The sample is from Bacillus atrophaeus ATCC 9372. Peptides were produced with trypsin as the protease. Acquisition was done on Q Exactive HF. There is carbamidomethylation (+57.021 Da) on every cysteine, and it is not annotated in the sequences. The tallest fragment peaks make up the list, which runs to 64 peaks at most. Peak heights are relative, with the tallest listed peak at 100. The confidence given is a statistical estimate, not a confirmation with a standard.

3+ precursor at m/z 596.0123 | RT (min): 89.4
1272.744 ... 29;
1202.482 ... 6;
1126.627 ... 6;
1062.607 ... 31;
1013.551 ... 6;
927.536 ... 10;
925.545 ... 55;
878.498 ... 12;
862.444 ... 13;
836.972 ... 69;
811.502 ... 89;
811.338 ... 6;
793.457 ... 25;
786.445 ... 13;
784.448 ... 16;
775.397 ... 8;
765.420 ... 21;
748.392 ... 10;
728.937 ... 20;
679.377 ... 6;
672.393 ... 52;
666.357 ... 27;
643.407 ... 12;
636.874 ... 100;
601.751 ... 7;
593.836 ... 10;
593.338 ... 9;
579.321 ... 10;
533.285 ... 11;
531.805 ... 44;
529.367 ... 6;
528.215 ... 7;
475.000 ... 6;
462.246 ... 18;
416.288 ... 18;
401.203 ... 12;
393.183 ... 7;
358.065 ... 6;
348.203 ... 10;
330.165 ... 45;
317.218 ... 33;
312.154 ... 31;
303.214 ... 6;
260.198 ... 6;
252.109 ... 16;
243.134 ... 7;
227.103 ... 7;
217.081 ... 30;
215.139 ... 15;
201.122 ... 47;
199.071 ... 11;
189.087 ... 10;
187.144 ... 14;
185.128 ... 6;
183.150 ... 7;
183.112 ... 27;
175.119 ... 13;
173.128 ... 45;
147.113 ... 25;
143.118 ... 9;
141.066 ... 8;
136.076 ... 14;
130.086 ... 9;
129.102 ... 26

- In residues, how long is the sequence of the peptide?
  Its length is 17 residues.

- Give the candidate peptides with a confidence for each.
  {"ISELAPLHNPANIVGIK": 0.99}

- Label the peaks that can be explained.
  129.102 is y1-18; 130.086 is y1-17; 147.113 is y1; 173.128 is a2; 183.112 is b2-18; 185.128 is LA internal; 189.087 is SE-28 internal; 199.071 is SE-18 internal; 201.122 is b2; 215.139 is EL-28 internal; 217.081 is SE internal; 243.134 is EL internal; 252.109 is HN internal; 260.198 is y2; 312.154 is b3-18; 317.218 is y3; 330.165 is b3; 348.203 is PLH internal; 401.203 is SELA internal; 416.288 is y4; 462.246 is PLHN internal; 529.367 is y5; 531.805 is y10^2+; 636.874 is y12^2+; 643.407 is y6; 672.393 is y13^2+; 728.937 is y14^2+; 784.448 is y15-18^2+; 793.457 is y15^2+; 811.502 is y8; 836.972 is y16^2+; 925.545 is y9; 1062.607 is y10; 1272.744 is y12

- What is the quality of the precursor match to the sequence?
  Against the calculated m/z of 596.0122, the error is +0.1 ppm.